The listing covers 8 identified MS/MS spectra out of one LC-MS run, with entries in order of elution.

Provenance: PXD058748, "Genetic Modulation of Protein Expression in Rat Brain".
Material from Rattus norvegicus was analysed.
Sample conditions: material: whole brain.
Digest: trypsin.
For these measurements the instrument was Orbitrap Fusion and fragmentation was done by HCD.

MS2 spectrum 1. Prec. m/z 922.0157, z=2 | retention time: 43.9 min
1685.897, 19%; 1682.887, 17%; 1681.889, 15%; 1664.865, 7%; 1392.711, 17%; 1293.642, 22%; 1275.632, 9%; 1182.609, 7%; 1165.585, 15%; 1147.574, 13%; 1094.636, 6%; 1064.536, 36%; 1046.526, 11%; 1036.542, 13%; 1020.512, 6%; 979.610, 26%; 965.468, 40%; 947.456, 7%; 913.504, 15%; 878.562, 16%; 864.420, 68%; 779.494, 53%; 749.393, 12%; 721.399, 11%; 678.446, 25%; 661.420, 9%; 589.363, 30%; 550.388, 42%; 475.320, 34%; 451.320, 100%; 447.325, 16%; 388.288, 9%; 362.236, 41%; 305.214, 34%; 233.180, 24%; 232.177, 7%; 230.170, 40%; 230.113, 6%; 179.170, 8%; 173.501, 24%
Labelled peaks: 451.32 -> y1, 550.39 -> y2, 678.45 -> y3, 779.49 -> y4, 878.56 -> y5, 979.61 -> y6, 1094.64 -> y7, 362.24 -> b1, 475.32 -> b2, 589.36 -> b3, 749.39 -> b4, 864.42 -> b5, 965.47 -> b6, 1064.54 -> b7, 1165.59 -> b8, 1293.64 -> b9, 1392.71 -> b10, 661.42 -> y3-NH3, 947.46 -> b6-H2O, 1046.53 -> b7-H2O, 1147.57 -> b8-H2O, 1275.63 -> b9-H2O, 447.33 -> a2, 721.40 -> a4, 1036.54 -> a7, 913.50 -> parent-NH3++, 230.11 -> TQ internal, 305.21 -> intact tag
What it could be:
1. (tmtpro)-GLNC(cam)DTVTQVK(tmtpro) (prob. 0.99)
From protein: Plexin-A1 (Plxna1, A0A8I6AGW9)

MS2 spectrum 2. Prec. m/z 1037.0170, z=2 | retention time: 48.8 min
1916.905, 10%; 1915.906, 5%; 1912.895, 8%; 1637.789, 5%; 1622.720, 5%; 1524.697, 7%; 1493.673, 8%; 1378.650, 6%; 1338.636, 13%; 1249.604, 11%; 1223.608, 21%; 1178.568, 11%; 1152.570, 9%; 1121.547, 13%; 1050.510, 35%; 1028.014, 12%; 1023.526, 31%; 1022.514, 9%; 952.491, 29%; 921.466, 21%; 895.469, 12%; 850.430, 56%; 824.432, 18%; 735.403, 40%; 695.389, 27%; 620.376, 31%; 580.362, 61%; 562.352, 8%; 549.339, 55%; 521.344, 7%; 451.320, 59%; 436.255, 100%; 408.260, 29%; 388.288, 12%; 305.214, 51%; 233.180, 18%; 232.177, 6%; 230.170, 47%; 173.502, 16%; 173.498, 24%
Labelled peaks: 451.32 -> y1, 580.36 -> y2, 695.39 -> y3, 824.43 -> y4, 895.47 -> y5, 952.49 -> y6, 1023.53 -> y7, 1152.57 -> y8, 1223.61 -> y9, 1338.64 -> y10, 1524.70 -> y12, 1637.79 -> y13, 436.26 -> b1, 549.34 -> b2, 620.38 -> b3, 735.40 -> b4, 850.43 -> b5, 921.47 -> b6, 1050.51 -> b7, 1121.55 -> b8, 1178.57 -> b9, 1249.60 -> b10, 1378.65 -> b11, 1493.67 -> b12, 1622.72 -> b13, 562.35 -> y2-H2O, 408.26 -> a1, 521.34 -> a2, 1022.51 -> a7, 1028.01 -> parent-H2O++, 305.21 -> intact tag
What it could be:
1. (tmtpro)-MLADDAEAGAEDEK(tmtpro) (prob. 0.99)
From protein: Zinc finger CCCH-type containing 4 (Zc3h4, A0A8I6G746)

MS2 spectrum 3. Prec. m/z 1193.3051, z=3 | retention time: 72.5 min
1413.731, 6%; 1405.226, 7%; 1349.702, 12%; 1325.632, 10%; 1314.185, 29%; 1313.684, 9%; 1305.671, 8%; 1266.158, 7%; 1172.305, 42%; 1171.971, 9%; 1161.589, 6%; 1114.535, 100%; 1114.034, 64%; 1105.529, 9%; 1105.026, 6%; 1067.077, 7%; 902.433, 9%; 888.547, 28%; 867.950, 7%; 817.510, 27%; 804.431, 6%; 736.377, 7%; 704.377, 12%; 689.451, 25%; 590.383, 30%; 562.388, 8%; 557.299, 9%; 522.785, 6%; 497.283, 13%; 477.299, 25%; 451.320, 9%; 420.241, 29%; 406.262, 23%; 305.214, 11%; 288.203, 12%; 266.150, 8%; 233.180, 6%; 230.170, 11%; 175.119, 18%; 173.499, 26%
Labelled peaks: 175.12 -> y1, 497.28 -> y5, 736.38 -> y14++, 406.26 -> b1, 477.30 -> b2, 590.38 -> b3, 689.45 -> b4, 817.51 -> b5, 888.55 -> b6, 704.38 -> y14-CH4SO++, 562.39 -> a3, 1171.97 -> parent-CH4SO+++, 266.15 -> APP internal, 305.21 -> intact tag
What it could be:
1. (tmtpro)-TALVQAPPAPVTVTETPEPAM(ox)PSGVYRPPGAR (prob. 0.90)

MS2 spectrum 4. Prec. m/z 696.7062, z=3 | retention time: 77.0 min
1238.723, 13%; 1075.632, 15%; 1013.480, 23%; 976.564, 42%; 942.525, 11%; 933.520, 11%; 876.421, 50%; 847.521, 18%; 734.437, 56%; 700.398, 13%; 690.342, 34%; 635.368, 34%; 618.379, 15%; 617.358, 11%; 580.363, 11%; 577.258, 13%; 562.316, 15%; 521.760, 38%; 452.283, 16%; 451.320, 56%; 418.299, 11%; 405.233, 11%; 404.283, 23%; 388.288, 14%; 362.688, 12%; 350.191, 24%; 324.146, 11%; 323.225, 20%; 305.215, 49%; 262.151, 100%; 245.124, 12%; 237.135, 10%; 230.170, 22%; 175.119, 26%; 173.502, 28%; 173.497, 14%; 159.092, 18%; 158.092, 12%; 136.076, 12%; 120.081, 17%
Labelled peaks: 175.12 -> y1, 262.15 -> y2, 577.26 -> y5, 690.34 -> y6, 876.42 -> y7, 1013.48 -> y8, 404.28 -> b1, 635.37 -> b4, 734.44 -> b5, 847.52 -> b6, 976.56 -> b7, 1075.63 -> b8, 158.09 -> y1-NH3, 245.12 -> y2-NH3, 617.36 -> b4-H2O, 237.14 -> VH internal, 324.15 -> HW internal, 159.09 -> Imm-W, 305.22 -> intact tag
What it could be:
1. (tmtpro)-VSGSVLEVHWIAEDSR (prob. 0.99)
From protein: L antigen family member 3 (Lage3, A6KRQ5)

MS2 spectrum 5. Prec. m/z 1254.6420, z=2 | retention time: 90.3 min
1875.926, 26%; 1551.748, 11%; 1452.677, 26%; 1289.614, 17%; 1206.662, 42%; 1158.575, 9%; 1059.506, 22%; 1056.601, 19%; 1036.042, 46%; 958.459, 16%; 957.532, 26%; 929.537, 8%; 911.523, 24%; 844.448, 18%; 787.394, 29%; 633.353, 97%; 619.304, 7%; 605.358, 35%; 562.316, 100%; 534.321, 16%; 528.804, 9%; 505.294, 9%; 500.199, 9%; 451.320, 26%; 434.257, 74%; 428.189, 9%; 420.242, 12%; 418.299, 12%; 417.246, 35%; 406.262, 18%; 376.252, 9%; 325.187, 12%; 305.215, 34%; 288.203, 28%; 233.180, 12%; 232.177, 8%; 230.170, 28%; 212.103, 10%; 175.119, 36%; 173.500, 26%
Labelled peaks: 175.12 -> y1, 288.20 -> y2, 417.25 -> y3, 619.30 -> y5, 787.39 -> y7, 958.46 -> y9, 1059.51 -> y10, 1158.58 -> y11, 1289.61 -> y12, 1452.68 -> y13, 1551.75 -> y14, 1875.93 -> y17, 434.26 -> b1, 562.32 -> b2, 633.35 -> b3, 844.45 -> b5, 957.53 -> b6, 1056.60 -> b7, 406.26 -> a1, 534.32 -> a2, 605.36 -> a3, 929.54 -> a6, 212.10 -> PN internal, 325.19 -> PNL internal, 500.20 -> PASDE internal, 305.22 -> intact tag
What it could be:
1. (tmtpro)-EQAPNLVYMVTGNPASDEIR (prob. 0.99)

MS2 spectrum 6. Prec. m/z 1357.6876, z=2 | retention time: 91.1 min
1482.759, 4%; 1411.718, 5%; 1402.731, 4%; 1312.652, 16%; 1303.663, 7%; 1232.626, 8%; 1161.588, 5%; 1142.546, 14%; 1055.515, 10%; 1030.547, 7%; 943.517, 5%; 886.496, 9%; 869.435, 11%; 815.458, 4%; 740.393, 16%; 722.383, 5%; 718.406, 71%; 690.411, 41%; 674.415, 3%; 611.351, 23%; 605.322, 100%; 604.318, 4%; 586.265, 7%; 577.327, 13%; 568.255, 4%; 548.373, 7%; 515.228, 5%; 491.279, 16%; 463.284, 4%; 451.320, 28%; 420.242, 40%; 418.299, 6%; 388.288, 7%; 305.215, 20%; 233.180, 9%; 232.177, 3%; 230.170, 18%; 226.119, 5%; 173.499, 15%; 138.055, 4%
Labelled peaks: 451.32 -> y1, 611.35 -> y2, 740.39 -> y3, 869.44 -> y4, 1055.52 -> y5, 1142.55 -> y6, 1312.65 -> y8, 1411.72 -> y9, 1482.76 -> y10, 420.24 -> b1, 491.28 -> b2, 605.32 -> b3, 718.41 -> b4, 815.46 -> b5, 886.50 -> b6, 943.52 -> b7, 1030.55 -> b8, 1161.59 -> b9, 1232.63 -> b10, 1303.66 -> b11, 1402.73 -> b12, 722.38 -> y3-H2O, 463.28 -> a2, 577.33 -> a3, 690.41 -> a4, 226.12 -> PAG internal, 515.23 -> PAGSMA internal, 305.22 -> intact tag
What it could be:
1. (tmtpro)-DANLPAGSMAAVGLSWEEC(cam)K(tmtpro) (prob. 0.99)
From protein: Fatty acid synthase (Fasn, P12785)

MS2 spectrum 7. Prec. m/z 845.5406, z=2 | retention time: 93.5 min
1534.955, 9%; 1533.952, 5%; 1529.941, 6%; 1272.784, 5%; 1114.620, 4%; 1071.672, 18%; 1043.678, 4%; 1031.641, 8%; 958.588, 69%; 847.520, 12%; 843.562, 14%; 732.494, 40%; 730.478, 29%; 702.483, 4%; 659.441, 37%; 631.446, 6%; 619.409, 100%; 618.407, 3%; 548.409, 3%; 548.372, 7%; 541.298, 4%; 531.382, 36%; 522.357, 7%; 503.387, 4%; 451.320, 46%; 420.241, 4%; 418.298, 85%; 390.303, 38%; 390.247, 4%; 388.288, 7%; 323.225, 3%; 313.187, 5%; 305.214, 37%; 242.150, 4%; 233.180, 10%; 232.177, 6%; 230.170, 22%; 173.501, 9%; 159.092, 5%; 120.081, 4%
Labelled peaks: 451.32 -> y1, 522.36 -> y2, 619.41 -> y3, 732.49 -> y4, 847.52 -> y5, 1031.64 -> y7, 1272.78 -> y9, 418.30 -> b1, 531.38 -> b2, 659.44 -> b3, 730.48 -> b4, 843.56 -> b5, 958.59 -> b6, 1071.67 -> b7, 390.30 -> a1, 503.39 -> a2, 631.45 -> a3, 702.48 -> a4, 1043.68 -> a7, 242.15 -> LQ internal, 313.19 -> LQA internal, 305.21 -> intact tag
What it could be:
1. (tmtpro)-ILQALDLPAK(tmtpro) (prob. 0.99)
From protein: Synaptotagmin-3 (Syt3, P40748)

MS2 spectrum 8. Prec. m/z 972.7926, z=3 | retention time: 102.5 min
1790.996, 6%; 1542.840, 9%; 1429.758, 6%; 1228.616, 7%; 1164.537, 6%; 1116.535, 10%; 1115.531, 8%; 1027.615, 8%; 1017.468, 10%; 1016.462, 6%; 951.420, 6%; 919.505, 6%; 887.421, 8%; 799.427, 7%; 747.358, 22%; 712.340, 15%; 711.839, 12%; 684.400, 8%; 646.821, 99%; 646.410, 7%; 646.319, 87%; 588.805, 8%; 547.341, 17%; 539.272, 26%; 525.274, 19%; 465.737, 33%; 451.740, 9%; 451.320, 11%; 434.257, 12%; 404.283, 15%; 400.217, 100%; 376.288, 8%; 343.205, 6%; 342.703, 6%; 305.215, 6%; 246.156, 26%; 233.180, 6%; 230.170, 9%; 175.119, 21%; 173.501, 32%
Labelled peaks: 175.12 -> y1, 951.42 -> y8, 434.26 -> b1, 547.34 -> b2, 684.40 -> b3, 342.70 -> b3++, 799.43 -> b4, 400.22 -> b4++, 465.74 -> b5++, 539.27 -> b6++, 588.81 -> b7++, 646.32 -> b8++, 711.84 -> b9++, 747.36 -> b10++, 887.42 -> y8-CH4SO, 1016.46 -> y9-CH4SO, 1115.53 -> y10-CH4SO, 1228.62 -> y11-CH4SO, 305.22 -> intact tag, 646.82 -> b8++ iso1, 712.34 -> b9++ iso1, 1116.54 -> y10-CH4SO iso1
What it could be:
1. (tmtpro)-ELHDMFVDMAMLVESQGEM(ox)IDR (prob. 0.95)
From protein: Syntaxin-1B (Stx1b, P61265)